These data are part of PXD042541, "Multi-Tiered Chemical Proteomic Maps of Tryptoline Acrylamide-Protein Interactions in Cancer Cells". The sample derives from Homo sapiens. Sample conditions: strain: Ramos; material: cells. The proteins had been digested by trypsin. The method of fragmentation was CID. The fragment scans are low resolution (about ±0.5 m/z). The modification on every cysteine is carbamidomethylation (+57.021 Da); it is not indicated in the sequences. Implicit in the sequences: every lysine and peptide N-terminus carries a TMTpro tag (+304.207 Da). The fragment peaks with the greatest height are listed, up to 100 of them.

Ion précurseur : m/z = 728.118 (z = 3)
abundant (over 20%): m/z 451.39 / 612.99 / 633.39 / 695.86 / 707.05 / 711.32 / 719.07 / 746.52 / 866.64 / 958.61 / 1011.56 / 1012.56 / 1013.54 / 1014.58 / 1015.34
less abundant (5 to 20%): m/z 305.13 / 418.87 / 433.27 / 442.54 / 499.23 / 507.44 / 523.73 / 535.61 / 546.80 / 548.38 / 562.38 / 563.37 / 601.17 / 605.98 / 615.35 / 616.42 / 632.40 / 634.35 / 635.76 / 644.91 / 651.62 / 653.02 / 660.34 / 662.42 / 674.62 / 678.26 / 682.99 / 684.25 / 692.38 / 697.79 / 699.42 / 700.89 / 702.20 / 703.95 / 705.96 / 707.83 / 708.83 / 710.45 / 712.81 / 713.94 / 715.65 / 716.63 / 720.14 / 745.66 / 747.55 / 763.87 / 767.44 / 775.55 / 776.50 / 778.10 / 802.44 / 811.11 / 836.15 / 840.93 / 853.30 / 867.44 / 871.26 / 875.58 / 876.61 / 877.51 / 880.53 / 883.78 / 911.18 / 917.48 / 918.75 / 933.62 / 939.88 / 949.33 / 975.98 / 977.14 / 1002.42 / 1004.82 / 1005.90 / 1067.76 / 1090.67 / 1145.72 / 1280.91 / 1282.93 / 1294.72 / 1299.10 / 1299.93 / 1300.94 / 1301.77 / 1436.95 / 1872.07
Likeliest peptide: QEAIPDEVIKK - 99%
Molecular formula: C80[13C]21H171N17[15N]6O28
Calculated monoisotopic mass: 2181.3191 Da
Matched intensity: 26%
Source protein: Insulin-degrading enzyme (IDE, P14735)
Order not fixed by the main ion series: P5-D6, V8-I9
Peak annotations: 719.07 (y7^2), 746.52 (b4), 612.99 (y5^2), 451.39 (y1), 633.39 (b3), 958.61 (b6), 548.38 (y4^2), 747.55 (b4+i), 875.58 (y10^2), 433.27 (b1 or y1-H2O), 616.42 (b3-NH3), 811.11 (y9^2), 883.78 (y2), 775.55 (y8^2), 442.54 (y2^2), 562.38 (b2), 1436.95 (y7), 615.35 (b3-H2O), 634.35 (b3+i)